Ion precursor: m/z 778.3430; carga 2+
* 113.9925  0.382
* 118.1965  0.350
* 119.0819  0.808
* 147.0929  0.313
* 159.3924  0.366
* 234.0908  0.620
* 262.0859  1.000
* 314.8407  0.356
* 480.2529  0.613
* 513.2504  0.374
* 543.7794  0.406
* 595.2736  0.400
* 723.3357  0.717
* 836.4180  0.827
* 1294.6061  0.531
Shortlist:
- TC[+57.0215]SQNELQDSM[+15.9949]VK - 90%
Chemical formula: C60H102N18O26S2
Calculated mass: 1554.6654 Da
Mass error: +3.9 ppm
Explained intensity: 58%
Bonds covered: 5 of 12
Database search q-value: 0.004
Neutral mass: 1554.671 Da
Order taken from the database: T1-C2, S3-E6, S10-K13
Peak annotations: a2 at 234.0908 | b2 at 262.0859 | y4 at 480.2529 | y5 at 595.2736 | y6 at 723.3357 | y7 at 836.4180 | y11 at 1294.6061

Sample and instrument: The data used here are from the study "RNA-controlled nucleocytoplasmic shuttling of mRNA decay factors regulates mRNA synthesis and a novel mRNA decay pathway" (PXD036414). The sample material stems from Saccharomyces cerevisiae. The study asks how nucleocytoplasmic shuttling of the yeast mRNA decay factor Xrn1, imported by the karyopherin Kap120 through two nuclear localization sequences, controls mRNA synthesis and decay. Proteomics runs profile the interactome of FLAG-tagged Xrn1 purified from yeast. Conditions of this sample: treatment: anti-FLAG pull-down (bait Xrn1-FLAG); extract: SDS-PAGE in-gel tryptic digest. Cleavage enzyme: trypsin. Instrument = Q Exactive; fragmentation = HCD.